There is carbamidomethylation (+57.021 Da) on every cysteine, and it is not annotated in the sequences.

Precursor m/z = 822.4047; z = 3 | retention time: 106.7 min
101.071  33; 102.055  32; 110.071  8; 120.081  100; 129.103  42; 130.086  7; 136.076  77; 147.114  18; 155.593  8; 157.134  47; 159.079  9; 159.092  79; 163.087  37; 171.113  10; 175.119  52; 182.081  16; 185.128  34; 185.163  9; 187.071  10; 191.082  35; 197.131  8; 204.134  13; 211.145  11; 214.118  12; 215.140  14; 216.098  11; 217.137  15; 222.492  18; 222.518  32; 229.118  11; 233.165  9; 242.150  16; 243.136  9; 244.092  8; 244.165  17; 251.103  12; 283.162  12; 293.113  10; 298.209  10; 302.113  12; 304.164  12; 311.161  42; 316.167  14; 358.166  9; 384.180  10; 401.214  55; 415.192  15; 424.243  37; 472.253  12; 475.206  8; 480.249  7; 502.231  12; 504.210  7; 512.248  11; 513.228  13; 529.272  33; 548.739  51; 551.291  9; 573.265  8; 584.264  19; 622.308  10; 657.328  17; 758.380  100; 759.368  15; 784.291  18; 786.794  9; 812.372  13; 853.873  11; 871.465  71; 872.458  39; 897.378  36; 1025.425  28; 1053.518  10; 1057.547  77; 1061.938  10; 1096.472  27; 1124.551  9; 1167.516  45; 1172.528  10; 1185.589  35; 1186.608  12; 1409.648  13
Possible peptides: {"ECEHDLLQAALQWLTQQPER": "very high"}
Modifications: only the fixed ones; Molecular formula: C106H165N31O35S; Calculated mass: 2464.1805 Da; Intensity explained: 52%; Cleavages seen: 14 of 19; From protein: Kelch-like protein 36 (KLHL36, Q8N4N3); Residues: 205-224; Neutral mass: 2464.192 Da
Marked peaks: [(101.071, "immonium Q"), (102.055, "a1"), (110.071, "immonium H"), (157.134, "internal-AL-CO"), (159.092, "immonium W"), (175.119, "y1"), (185.128, "internal-AL"), (197.131, "internal-LT-H2O"), (215.140, "internal-LT"), (229.118, "internal-DL"), (242.150, "internal-LQ"), (304.164, "y2"), (401.214, "y3"), (504.210, "b8-H2O++"), (512.248, "y4-NH3"), (513.228, "b8++"), (529.272, "y4"), (548.739, "b9++"), (584.264, "b10++"), (657.328, "y5"), (758.380, "y6"), (784.291, "b6"), (871.465, "y7"), (897.378, "b7"), (1025.425, "b8"), (1057.547, "y8"), (1096.472, "b9"), (1167.516, "b10"), (1185.589, "y9")]

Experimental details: The sample was obtained from Homo sapiens. Experimental condition: material: kidney tissue; method: LC-MS/MS, Q Exactive HF. Digest: trypsin. How were the ions fragmented? By HCD.